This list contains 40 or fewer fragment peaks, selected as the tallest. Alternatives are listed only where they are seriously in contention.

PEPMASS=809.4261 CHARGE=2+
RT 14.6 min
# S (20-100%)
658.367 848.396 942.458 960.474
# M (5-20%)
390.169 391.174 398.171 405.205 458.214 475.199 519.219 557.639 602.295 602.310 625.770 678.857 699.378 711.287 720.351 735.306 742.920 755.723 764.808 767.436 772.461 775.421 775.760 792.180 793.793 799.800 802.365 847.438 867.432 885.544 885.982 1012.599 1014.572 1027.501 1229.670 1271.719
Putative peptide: FNQESGALIPLC(cam)LR
Match confidence: very likely, 90%
Next best: -
Mods: carbamidomethylation on C12
Chemical formula: C71H116N20O21S
Monoisotopic mass: 1616.8345 Da
Explained intensity: 33%
Bond coverage: 4 of 13
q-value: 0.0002
Taxon: Mus musculus
Measured neutral mass: 1616.838 Da
Peak annotations: {"519.219": "b(4)", "658.367": "y(5)", "678.857": "y(12)++", "942.458": "b(9)-H2O", "960.474": "b(9)", "1012.599": "y(9)"}

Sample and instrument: The sample derives from Mus musculus. Sample details: method: nanoLC-MS/MS, timsTOF Pro. Proteins were subjected to digestion with trypsin.